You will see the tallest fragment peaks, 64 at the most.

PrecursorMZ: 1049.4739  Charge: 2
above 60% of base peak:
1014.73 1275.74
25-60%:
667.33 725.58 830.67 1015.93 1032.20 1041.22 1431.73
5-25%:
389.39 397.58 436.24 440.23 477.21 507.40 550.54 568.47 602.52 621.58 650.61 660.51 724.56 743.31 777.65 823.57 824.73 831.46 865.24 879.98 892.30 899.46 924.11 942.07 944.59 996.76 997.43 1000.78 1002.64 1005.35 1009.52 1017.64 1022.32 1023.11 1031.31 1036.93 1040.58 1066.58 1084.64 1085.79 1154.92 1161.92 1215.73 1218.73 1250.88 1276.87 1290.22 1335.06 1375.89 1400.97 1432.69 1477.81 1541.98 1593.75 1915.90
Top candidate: [Gln->pyro-Glu]-QGGGGGGGGVGVGGM[Oxidation]PSGGGGGGVGNAK
ID confidence: probable, 90%
Elemental formula: C82H132N30O33S; Precursor mass error: +1.8 ppm; Backbone bonds with an ion: 12 of 27; Protein: Discs overgrown protein kinase (dco, O76324); Residues: 413-440; Observed mass: 2096.933 Da; Residues the ladder does not order: Q1-G5, P16-S17, G22-V24, G25-K28
Peak labels:
mz,ion
389.39,y_4
397.58,b_6
436.24,b_7-H2O
550.54,b_9-H2O
568.47,b_9
602.52,y_7
650.61,b_10-NH3
667.33,b_10
724.56,b_11
823.57,b_12
830.67,y_11
879.98,y_23²⁺
996.76,y_13-H2O
1014.73,y_13
1040.58,precursor-H2O²⁺
1066.58,b_15-H2O
1084.64,b_15
1161.92,y_14
1218.73,y_15
1275.74,y_16
1276.87,y_16 isotope
1431.73,y_18
1432.69,y_18 isotope
1593.75,b_23-NH3

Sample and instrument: The sample derives from Drosophila melanogaster. Experimental condition: material: embryo nuclear extract; time: 12 to 24 h embryos; treatment: bait Ez and Jarid2 (split-tag); genotype: split-tag transgenic line; method: split-tag affinity purification. Proteins were subjected to digestion with trypsin. For these spectra the fragmentation method was CID. Fragment m/z values are accurate only to about 0.5.